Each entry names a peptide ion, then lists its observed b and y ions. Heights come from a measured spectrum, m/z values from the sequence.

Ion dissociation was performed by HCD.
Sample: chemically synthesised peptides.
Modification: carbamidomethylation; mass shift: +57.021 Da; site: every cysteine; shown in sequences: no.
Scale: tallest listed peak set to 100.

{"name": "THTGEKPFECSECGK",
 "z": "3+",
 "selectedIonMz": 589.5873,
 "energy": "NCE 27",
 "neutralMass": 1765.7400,
 "peaks": [[147.113, 2, "y1+"], [204.134, 3, "y2+"], [239.114, 47, "b2+"], [340.162, 6, "b3+"], [364.165, 5, "y3+"], [449.725, 2, "b8++"], [493.208, 2, "y4+"], [526.226, 2, "b5+"], [557.221, 13, "y9++"], [621.268, 7, "y10++"], [654.321, 2, "b6+"], [685.789, 2, "y11++"], [702.298, 2, "b12++"], [714.300, 20, "y12++"], [740.270, 6, "y6+"], [764.824, 100, "y13++"], [810.825, 1, "b14++"], [869.313, 6, "y7+"], [1016.381, 3, "y8+"], [1113.434, 20, "y9+"], [1241.529, 1, "y10+"]]}

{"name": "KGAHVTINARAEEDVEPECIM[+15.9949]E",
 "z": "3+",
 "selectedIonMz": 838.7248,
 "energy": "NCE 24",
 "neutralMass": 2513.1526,
 "peaks": [[148.060, 7, "y1+"], [295.096, 37, "y2+"], [408.180, 8, "y3+"], [568.211, 4, "y4+"], [746.879, 10, "b14++"], [794.306, 23, "y6+"], [796.413, 15, "b15++"], [860.934, 100, "b16++"], [973.982, 19, "b18++"], [1053.997, 24, "b19++"], [1110.539, 27, "b20++"], [1193.536, 5, "y21++"]]}

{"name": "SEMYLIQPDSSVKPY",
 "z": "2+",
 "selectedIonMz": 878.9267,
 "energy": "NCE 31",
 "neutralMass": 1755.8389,
 "peaks": [[182.081, 3, "y1+"], [217.082, 84, "b2+"], [279.134, 78, "y2+"], [348.122, 100, "b3+"], [407.229, 55, "y3+"], [506.297, 4, "y4+"], [511.186, 51, "b4+"], [593.329, 5, "y5+"], [624.270, 47, "b5+"], [680.361, 19, "y6+"], [737.354, 11, "b6+"], [795.388, 4, "y7+"], [865.412, 3, "b7+"], [892.441, 91, "y8+"], [1020.500, 22, "y9+"], [1133.584, 37, "y10+"], [1246.668, 20, "y11+"], [1409.731, 8, "y12+"], [1540.772, 3, "y13+"]]}

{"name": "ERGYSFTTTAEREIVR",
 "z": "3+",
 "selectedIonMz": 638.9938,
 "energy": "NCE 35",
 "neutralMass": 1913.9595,
 "peaks": [[175.119, 100, "y1+"], [274.187, 8, "y2+"], [286.151, 16, "b2+"], [336.711, 28, "y5++"], [343.172, 4, "b3+"], [387.271, 19, "y3+"], [421.196, 6, "b7++"], [436.751, 8, "y7++"], [487.275, 6, "y8++"], [506.236, 6, "b4+"], [516.314, 17, "y4+"], [537.799, 9, "y9++"], [588.323, 22, "y10++"], [593.268, 21, "b5+"], [661.857, 25, "y11++"], [700.334, 10, "b12++"], [705.373, 44, "y12++"], [740.336, 26, "b6+"], [764.855, 31, "b13++"], [786.904, 18, "y13++"], [815.415, 80, "y14++"], [821.397, 28, "b14++"], [841.384, 16, "b7+"], [870.931, 21, "b15++"], [942.432, 9, "b8+"]]}